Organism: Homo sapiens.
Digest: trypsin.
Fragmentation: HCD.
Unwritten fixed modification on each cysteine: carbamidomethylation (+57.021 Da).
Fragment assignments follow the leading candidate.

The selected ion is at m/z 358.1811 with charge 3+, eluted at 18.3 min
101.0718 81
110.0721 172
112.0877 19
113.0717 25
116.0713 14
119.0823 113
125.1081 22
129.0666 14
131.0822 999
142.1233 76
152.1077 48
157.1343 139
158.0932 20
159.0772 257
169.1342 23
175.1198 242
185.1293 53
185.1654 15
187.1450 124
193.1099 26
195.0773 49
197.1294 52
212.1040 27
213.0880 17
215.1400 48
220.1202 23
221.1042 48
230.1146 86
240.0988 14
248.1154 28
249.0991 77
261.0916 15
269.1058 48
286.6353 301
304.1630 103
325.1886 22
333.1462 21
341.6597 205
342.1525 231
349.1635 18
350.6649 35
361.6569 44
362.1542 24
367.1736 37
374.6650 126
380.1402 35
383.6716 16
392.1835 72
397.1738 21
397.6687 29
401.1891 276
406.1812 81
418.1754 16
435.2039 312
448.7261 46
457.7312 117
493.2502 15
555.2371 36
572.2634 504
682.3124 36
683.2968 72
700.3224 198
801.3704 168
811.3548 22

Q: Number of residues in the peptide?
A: 9 residues.

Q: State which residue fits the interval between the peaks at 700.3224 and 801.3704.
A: The gap amounts to 101.0480; the matching residue is threonine (T) at residue mass 101.0477.

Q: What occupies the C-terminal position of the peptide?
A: Arginine (R).

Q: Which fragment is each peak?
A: y1 +R = 175.1198; y2 +E = 304.1630; y3 +M = 435.2039; y4 +H = 572.2634; y4++ = 286.6353; y5 +Q = 700.3224; y5++ = 350.6649; y6 +T = 801.3704; y6++ = 401.1891; y7++ +L = 457.7312; y8++ +A = 493.2502; b2 +SA = 159.0772; y1-NH3 = 158.0932; y3-NH3 = 418.1754; y4-NH3 = 555.2371; y5-H2O = 682.3124; y5-NH3 = 683.2968; y5-H2O++ = 341.6597; y5-NH3++ = 342.1525; y6-H2O++ = 392.1835; y7-H2O++ = 448.7261; a2 = 131.0822; internal AL-CO = 157.1343; internal AL = 185.1293; internal LT-CO = 187.1450; internal LT-H2O = 197.1294; internal TQ-H2O = 212.1040; internal LT = 215.1400; internal TQ = 230.1146; internal ME = 261.0916; internal HM = 269.1058; internal TQH-H2O = 349.1635; internal TQH = 367.1736; imm Q = 101.0718; imm H = 110.0721; imm R-NH3 = 112.0877

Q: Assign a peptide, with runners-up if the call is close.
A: SALTQHMER (0.99)

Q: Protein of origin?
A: Alanine--glyoxylate aminotransferase 2, mitochondrial (AGXT2, Q9BYV1), residues 503 to 511.

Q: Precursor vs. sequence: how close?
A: The m/z should be 358.1783 in theory, so the error is +7.8 ppm.